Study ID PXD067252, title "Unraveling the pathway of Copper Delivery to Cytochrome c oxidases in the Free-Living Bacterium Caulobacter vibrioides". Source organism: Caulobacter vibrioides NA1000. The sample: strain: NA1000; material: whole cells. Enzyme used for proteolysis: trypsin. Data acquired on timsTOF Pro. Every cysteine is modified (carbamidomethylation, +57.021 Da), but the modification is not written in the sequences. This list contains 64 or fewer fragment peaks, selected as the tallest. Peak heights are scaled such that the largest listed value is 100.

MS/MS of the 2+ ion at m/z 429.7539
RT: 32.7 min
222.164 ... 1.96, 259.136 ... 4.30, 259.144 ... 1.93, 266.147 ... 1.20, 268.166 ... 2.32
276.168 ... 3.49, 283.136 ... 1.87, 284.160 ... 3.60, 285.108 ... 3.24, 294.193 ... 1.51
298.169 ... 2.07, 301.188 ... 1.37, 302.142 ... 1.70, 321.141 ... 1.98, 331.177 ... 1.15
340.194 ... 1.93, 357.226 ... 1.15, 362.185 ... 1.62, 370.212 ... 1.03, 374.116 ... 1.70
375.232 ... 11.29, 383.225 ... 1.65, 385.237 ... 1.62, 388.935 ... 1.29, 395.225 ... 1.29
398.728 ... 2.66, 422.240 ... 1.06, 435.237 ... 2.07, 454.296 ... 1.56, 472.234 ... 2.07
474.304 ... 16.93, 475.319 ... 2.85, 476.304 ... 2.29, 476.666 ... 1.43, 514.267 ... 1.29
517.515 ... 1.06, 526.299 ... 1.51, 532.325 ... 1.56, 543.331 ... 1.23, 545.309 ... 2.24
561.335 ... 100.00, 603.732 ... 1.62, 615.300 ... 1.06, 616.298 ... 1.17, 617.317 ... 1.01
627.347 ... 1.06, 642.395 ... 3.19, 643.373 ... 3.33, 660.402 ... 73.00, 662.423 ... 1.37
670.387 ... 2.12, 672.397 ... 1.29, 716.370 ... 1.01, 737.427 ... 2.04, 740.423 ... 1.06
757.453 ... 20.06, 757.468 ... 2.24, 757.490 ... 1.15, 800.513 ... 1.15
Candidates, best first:
1) TPVSVVTR (0.99)
Modifications: none
Formula: C37H67N11O12
Share of listed intensity explained: 76%
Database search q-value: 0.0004
Protein match: Acetyl-CoA acetyltransferase (CCNA_00938, A0A0H3C4Z7)
Location: 204-211
Precursor neutral mass: 857.493 Da
Residues whose order the peaks leave open: T7-R8
Matched peaks: 561.34 y5 | 660.40 y6 | 757.45 y7 | 474.30 y4 | 375.23 y3 | 284.16 int. PVS | 276.17 y2 | 643.37 y6-NH3 | 642.40 y6-H2O | 259.14 y2-NH3 | 383.23 int. PVSV | 543.33 y5-H2O | 266.15 int. PVS-H2O | 357.23 y3-H2O | 740.42 y7-NH3